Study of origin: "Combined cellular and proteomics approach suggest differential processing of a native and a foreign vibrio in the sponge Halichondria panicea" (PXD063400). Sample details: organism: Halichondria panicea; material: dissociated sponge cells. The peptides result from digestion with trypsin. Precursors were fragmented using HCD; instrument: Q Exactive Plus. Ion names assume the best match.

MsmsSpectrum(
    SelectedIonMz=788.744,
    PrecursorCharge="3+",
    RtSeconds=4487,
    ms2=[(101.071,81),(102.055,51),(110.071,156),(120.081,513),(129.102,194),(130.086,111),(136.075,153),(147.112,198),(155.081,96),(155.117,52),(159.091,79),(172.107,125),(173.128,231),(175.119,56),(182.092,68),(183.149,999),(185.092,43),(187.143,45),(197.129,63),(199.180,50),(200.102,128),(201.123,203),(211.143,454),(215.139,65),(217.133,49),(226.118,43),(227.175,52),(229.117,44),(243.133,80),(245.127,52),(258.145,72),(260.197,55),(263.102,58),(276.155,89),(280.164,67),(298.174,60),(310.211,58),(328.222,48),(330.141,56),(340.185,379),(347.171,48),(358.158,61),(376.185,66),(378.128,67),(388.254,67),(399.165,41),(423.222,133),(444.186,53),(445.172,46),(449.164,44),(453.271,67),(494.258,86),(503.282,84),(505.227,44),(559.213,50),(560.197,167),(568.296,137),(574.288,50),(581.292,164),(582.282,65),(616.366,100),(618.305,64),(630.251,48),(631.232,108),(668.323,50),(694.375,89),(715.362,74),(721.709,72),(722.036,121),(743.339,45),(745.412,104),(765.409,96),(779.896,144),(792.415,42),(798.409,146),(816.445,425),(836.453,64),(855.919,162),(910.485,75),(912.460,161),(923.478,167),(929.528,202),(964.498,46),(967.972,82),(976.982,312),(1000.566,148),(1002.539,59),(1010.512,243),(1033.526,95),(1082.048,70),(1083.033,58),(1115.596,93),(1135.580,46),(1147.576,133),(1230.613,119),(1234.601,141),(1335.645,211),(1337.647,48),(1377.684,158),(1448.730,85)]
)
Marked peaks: y1 +K 147.112; y2 +E 276.155; y3 +F 423.222; y4 +A 494.258; y5 +S 581.292; y6 +I 694.375; y7 +A 765.409; y8 +A 836.453; y9 +S 923.478; y10 +S 1010.512; y11 +H 1147.576; y11 2+ 574.288; y12 +S 1234.601; y13 +T 1335.645; y13 2+ 668.323; y14 +L 1448.730; y15 2+ +F 798.409; y16 2+ +D 855.919; y17 2+ +I 912.460; y18 2+ +E 976.982; y19 2+ +I 1033.526; y20 2+ +P 1082.048; b2 +LS 201.123; b3 +P 298.174; y1-H2O 129.102; y1-NH3 130.086; y2-H2O 258.145; y18-H2O 2+ 967.972; b3-H2O 280.164; a2 173.128; PIE internal 340.185; EID internal 358.158; IDF internal 376.185; PIEI internal 453.271; EIDF internal 505.227; PIEID internal 568.296; PIEIDF internal 715.362; imm(E) 102.055; imm(H) 110.071; imm(F) 120.081
Potential peptides:
1. LSPIEIDFLTSHSSAAISAFEK picked at isotope +1	confident, 99%
Modifications: none
Theoretical neutral mass: 2362.2056 Da
Explained intensity: 47%
Cleavages seen: 20 of 21
Observed mass: 2363.210 Da (M+1 peak)